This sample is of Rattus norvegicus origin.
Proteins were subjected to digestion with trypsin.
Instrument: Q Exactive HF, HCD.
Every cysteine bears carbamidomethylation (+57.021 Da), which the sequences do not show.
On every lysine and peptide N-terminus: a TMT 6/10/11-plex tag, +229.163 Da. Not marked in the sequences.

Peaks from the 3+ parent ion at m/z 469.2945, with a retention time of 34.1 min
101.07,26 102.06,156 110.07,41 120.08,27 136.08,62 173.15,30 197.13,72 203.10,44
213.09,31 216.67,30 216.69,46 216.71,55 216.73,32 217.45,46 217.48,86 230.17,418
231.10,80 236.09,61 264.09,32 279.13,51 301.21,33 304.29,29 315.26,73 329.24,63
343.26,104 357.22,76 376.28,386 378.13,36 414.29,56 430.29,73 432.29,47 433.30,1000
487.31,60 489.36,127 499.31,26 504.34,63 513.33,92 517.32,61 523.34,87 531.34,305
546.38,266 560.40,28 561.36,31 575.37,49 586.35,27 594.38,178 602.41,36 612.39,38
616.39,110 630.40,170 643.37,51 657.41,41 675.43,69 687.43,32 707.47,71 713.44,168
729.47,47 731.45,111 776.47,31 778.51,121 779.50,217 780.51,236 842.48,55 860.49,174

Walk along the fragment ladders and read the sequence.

The precursor sits at m/z 469.2945 with charge 3+, so the neutral mass is 1404.862 Da.

The y ions, taken from the C-terminus, build up from water plus a proton (19.018):
y1 376.28: +357.26 = K(+229.16)
y2 433.30: +57.02 = G
y3 546.38: +113.08 = L/I
y4 675.43: +129.05 = E
y5 776.47: +101.04 = T
The last y ion falls 629.40 short of MH+, which corresponds to an unresolved gap

b series, reading in from the N-terminus, initial value a proton (1.007):
b1 329.24: +328.23 = V with the terminal +229.16
b2 430.29: +101.05 = T
b3 531.34: +101.05 = T
b4 630.40: +99.06 = V
b5 731.45: +101.05 = T
b6 860.49: +129.04 = E
From: last b ion; to: whole peptide (MH+ - H2O); difference: 527.37 = an unresolved gap

VTTVTEIGK matches; calculated mass 1404.859 Da. Note that the steps do not separate L from I.

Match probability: 0.99
Fragment matches:
376.28 y1
433.30 y2
546.38 y3
675.43 y4
776.47 y5
329.24 b1
430.29 b2
531.34 b3
630.40 b4
731.45 b5
860.49 b6
657.41 y4-H2O
513.33 b3-H2O
612.39 b4-H2O
713.44 b5-H2O
842.48 b6-H2O
602.41 a4
203.10 TT internal
213.09 TE-H2O internal
231.10 TE internal
102.06 immonium E
230.17 intact tag